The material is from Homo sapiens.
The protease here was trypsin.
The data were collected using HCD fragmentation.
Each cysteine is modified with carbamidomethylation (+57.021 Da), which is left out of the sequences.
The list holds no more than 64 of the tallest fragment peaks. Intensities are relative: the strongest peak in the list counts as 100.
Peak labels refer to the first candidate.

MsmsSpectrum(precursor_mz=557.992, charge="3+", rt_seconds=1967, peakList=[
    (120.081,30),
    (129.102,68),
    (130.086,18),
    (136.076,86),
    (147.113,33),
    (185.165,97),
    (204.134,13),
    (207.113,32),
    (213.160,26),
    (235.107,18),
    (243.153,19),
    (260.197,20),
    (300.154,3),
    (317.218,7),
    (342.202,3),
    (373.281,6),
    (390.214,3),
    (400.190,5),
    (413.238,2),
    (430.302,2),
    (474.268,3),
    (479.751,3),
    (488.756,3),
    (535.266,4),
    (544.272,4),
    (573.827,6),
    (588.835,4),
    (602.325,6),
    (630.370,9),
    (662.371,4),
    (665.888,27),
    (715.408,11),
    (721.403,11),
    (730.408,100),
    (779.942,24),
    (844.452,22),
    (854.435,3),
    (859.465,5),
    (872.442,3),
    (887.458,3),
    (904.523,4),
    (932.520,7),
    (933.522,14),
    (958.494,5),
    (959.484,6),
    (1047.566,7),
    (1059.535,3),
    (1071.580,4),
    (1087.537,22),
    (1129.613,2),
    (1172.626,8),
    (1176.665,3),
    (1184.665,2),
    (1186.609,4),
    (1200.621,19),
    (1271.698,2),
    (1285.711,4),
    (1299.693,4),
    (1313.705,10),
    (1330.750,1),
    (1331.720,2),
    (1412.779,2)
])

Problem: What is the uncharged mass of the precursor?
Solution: Applying (m/z − 1.00728) × 3 yields 1670.954 Da.

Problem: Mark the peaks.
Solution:
mz,ion
147.11,y1 +K
260.20,y2 +L
373.28,y3 +L
573.83,y10++
630.37,y11++ +I
665.89,y12++ +A
730.41,y13++ +E
779.94,y14++ +V
213.16,b2 +LV
342.20,b3 +E
413.24,b4 +A
1299.69,b12
1412.78,b13 +L
129.10,y1-H2O
130.09,y1-NH3
1129.61,y10-NH3
721.40,y13-H2O++
185.17,a2
1271.70,a12
300.15,int. VEA

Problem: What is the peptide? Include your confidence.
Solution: {"LVEAISRDLSSQLLK": "almost certain"}

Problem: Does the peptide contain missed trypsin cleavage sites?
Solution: Count: 1. Location: after R7.

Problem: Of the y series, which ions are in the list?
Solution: y1, y2, y3, y10, y11, y12, y13 and y14.

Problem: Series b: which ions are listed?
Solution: b2, b3, b4, b12 and b13.

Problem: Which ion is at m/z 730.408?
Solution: m/z 730.408 is assigned as y13++, that is, the last 13 residues (EAISRDLSSQLLK), charge 2+.